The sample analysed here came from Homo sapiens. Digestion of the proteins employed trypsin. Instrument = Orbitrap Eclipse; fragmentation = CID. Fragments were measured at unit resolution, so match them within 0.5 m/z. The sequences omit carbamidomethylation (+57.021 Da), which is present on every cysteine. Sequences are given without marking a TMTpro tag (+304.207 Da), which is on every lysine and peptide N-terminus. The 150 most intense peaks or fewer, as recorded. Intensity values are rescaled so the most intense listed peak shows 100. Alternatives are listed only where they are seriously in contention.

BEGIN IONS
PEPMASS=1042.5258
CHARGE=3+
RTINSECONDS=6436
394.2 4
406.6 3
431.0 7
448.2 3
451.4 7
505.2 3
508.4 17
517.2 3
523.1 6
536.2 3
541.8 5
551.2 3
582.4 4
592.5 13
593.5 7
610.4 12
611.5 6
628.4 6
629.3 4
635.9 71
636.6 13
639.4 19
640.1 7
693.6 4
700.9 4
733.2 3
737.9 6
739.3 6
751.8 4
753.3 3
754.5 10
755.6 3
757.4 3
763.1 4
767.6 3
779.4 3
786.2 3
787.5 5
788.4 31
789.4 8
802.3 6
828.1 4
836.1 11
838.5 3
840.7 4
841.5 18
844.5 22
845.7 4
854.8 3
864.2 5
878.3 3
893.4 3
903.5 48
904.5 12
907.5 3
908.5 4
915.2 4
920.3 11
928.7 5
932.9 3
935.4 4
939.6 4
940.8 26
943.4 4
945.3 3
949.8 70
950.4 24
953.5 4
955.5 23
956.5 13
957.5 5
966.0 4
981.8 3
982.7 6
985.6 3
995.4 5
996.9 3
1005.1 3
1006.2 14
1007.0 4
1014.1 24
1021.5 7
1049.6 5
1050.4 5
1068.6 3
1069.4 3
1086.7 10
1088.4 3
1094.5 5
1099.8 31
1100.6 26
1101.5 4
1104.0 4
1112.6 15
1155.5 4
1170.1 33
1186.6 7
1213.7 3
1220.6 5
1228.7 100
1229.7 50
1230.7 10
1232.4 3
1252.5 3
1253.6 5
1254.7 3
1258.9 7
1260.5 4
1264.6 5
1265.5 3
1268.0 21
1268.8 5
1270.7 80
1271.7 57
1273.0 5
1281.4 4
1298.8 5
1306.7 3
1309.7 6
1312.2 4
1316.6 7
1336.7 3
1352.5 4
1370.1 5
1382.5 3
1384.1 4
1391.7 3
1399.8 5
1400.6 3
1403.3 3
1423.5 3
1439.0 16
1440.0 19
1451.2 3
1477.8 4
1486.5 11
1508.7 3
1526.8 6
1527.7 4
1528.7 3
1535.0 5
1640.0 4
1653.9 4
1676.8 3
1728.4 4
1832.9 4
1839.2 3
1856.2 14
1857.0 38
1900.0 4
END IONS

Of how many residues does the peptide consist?
Peptide length = 24 residues.

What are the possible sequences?
SLSPVDPVEPISNSEPSMNSDMGK - very high

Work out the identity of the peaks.
451.4 y1, 508.4 y2, 639.4 y3, 754.5 y4, 841.5 y5, 955.5 y6, 1270.7 y9, 635.9 y9 2+, 844.5 y13 2+, 949.8 y15 2+, 1014.1 y16 2+, 1268.0 y21 2+, 592.5 b3, 788.4 b5, 903.5 b6, 1099.8 b8, 1228.7 b9, 1439.0 b11, 1640.0 b13, 1856.2 b15, 1068.6 y7-H2O, 1253.6 y9-NH3, 755.6 y4 13C, 789.4 b5 13C, 904.5 b6 13C, 956.5 y6 13C, 1100.6 b8 13C, 1229.7 b9 13C, 1254.7 y9-NH3 13C, 1271.7 y9 13C

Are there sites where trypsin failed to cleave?
The peptide contains none.

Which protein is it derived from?
Vezatin (VEZT, Q9HBM0), residues 615 to 638.

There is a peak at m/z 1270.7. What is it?
For m/z 1270.7, the assignment is y9: the last 9 residues (PSMNSDMGK), charge 1+.